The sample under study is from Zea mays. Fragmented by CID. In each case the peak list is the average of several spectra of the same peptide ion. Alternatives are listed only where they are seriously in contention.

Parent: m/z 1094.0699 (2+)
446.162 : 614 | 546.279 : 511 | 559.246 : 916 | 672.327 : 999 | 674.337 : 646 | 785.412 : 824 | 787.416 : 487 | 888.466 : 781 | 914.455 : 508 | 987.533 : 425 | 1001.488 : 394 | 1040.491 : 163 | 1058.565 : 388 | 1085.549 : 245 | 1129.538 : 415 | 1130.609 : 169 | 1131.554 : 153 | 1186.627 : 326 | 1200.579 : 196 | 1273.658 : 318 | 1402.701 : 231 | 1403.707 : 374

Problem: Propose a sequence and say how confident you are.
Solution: DC[Carbamidomethyl]VALLLESGAAVTLQNLDGK, firm

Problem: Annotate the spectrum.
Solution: 546.28 (y5); 674.34 (y6); 787.42 (y7); 888.47 (y8); 987.53 (y9); 1058.57 (y10); 1186.63 (y12); 1273.66 (y13); 1402.70 (y14); 446.16 (b4); 559.25 (b5); 672.33 (b6); 785.41 (b7); 914.46 (b8); 1001.49 (b9); 1129.54 (b11); 1200.58 (b12); 1040.49 (b10-18); 1085.55 (prec-17(2+)); 1403.71 (y14 iso1)

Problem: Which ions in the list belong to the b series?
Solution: b4, b5, b6, b7, b8, b9, b11 and b12.

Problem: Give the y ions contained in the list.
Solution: y5, y6, y7, y8, y9, y10, y12, y13 and y14.

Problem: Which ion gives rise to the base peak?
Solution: The peak at m/z 672.327 is assigned to b6, which represents the first 6 residues (DCVALL), charge 1+.